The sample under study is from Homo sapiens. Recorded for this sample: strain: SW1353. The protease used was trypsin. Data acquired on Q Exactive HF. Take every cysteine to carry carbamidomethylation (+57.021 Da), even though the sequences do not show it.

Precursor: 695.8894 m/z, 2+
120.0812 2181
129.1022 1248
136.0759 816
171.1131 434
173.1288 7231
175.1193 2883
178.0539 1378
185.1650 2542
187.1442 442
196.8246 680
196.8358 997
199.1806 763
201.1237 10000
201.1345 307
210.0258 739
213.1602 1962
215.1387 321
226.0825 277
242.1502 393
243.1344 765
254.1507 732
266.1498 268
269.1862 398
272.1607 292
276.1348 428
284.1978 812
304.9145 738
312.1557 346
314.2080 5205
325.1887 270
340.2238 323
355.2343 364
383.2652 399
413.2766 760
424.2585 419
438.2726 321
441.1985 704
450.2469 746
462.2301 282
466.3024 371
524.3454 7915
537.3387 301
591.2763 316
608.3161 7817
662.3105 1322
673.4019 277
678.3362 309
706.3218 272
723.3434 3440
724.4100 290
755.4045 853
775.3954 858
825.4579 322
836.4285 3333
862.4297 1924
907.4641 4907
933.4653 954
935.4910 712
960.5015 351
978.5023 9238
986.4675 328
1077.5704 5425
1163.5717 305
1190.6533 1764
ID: TVIVAALDGTFQR [secure]
Mods: none | Molecular formula: C62H103N17O19 | Error: +1.9 ppm | Intensity explained: 70% | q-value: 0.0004 | Observed mass: 1389.764 Da
Ion assignments:
175.1193	y1
450.2469	y3
608.3161	y5
723.3434	y6
836.4285	y7
907.4641	y8
978.5023	y9
1077.5704	y10
1190.6533	y11
201.1237	b2
314.2080	b3
413.2766	b4
706.3218	y6-NH3
466.3024	b5-H2O
537.3387	b6-H2O
173.1288	a2
171.1131	int(VA)
185.1650	int(VI-CO)
213.1602	int(VI)
242.1502	int(VAA)
276.1348	int(FQ)
284.1978	int(IVA)
355.2343	int(IVAA)
383.2652	int(VIVA)
120.0812	immonium F